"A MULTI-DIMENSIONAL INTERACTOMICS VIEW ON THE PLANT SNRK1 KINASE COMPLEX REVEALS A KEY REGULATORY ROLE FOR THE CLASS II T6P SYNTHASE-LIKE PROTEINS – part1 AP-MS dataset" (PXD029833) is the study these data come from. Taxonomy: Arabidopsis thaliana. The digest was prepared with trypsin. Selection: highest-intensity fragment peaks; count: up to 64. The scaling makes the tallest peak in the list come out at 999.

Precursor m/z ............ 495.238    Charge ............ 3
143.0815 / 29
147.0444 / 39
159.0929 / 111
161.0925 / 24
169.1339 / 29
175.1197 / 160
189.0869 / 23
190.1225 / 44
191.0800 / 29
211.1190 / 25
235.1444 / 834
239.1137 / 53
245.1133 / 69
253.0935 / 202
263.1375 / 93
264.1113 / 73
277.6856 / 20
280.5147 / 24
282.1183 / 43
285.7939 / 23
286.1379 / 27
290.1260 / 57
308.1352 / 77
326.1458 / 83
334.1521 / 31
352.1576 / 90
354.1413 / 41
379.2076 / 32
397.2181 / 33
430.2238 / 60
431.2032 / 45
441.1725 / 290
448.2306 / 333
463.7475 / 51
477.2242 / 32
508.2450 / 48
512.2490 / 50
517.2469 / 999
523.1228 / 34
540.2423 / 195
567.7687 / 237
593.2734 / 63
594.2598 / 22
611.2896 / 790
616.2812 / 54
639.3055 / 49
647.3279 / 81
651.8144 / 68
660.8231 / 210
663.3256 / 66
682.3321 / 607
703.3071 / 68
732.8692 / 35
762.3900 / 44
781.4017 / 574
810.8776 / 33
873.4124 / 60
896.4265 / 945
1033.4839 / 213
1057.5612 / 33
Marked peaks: 175.12 -> y1 +R; 448.23 -> y3 +WS; 611.29 -> y4 +Y; 682.33 -> y5 +A; 781.40 -> y6 +V; 896.43 -> y7 +D; 1033.48 -> y8 +H; 517.25 -> y8++; 567.77 -> y9++ +T; 660.82 -> y11++ +VS; 263.14 -> b2 +YV; 703.31 -> b6; 352.16 -> b6++; 873.41 -> b8 +VA; 430.22 -> y3-H2O; 431.20 -> y3-NH3; 594.26 -> y4-NH3; 508.25 -> y8-H2O++; 651.81 -> y11-H2O++; 235.14 -> a2; 161.09 -> ST-CO internal; 189.09 -> ST internal; 211.12 -> TH-CO internal; 239.11 -> TH internal; 253.09 -> HD internal; 286.14 -> DVA internal; 308.14 -> STH-H2O internal; 326.15 -> STH internal; 354.14 -> THD internal; 441.17 -> STHD internal; 159.09 -> imm(W)
Top hit: YVSTHDVAYWSR - 99%
Monoisotopic mass: 1482.6892 Da
Share of listed intensity explained: 84%
Bonds covered: 10 of 11
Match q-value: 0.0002
Observed mass: 1482.692 Da
Order taken from the database: W10-S11